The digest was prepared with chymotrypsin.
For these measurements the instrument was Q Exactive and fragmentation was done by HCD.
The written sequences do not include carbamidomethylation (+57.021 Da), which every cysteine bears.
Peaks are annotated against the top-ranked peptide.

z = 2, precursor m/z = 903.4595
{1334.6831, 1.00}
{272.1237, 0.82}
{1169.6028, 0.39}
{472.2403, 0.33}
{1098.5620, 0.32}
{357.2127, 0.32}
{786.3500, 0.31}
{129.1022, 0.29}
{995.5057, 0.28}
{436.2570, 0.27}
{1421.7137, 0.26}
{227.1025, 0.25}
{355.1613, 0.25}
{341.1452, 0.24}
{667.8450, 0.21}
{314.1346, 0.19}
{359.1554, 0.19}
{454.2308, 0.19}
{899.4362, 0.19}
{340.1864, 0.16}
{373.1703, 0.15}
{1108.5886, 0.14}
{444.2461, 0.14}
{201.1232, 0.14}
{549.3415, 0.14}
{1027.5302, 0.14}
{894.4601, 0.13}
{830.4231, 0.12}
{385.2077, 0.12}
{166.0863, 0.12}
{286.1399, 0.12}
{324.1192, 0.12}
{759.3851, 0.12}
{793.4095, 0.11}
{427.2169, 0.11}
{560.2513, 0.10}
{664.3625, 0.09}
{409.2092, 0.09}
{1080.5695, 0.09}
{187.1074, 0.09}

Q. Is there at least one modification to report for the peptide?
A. No, nothing to report.

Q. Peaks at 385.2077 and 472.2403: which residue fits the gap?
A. Here the gap is 87.0326, a match for serine (S) with its residue mass of 87.0320.

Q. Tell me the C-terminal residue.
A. Phenylalanine (F).

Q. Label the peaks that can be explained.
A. 166.09 (y(1) +F), 436.26 (y(4) +KAA), 549.34 (y(5) +I), 664.36 (y(6) +D), 793.41 (y(7) +E), 894.46 (y(8) +T), 995.51 (y(9) +T), 1108.59 (y(10) +I), 1334.68 (y(12) +PE), 667.85 (y(12)^2), 1421.71 (y(13) +S), 272.12 (b(3) +VGD), 385.21 (b(4) +L), 472.24 (b(5) +S), 759.39 (y(14)-17^2), 454.23 (b(5)-18), 129.10 (a(2)), 357.21 (a(4)), 444.25 (a(5)), 201.12 (int(LS)), 227.10 (int(PE)), 286.14 (int(GDL)), 314.13 (int(SPE)), 340.19 (int(PEI)), 373.17 (int(GDLS)), 427.22 (int(LSPE))

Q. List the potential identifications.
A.
- VGDLSPEITTEDIKAAF, probability 99%

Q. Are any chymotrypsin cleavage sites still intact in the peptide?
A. 1 found, after L4.

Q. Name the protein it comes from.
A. Cytotoxic granule associated RNA binding protein TIA1 (TIA1, P31483), residues 110 to 126.

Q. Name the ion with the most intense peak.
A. m/z 1334.6831 corresponds to y(12), i.e. the last 12 residues (PEITTEDIKAAF), charge 1+.

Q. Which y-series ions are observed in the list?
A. y1, y4, y5, y6, y7, y8, y9, y10, y12 and y13.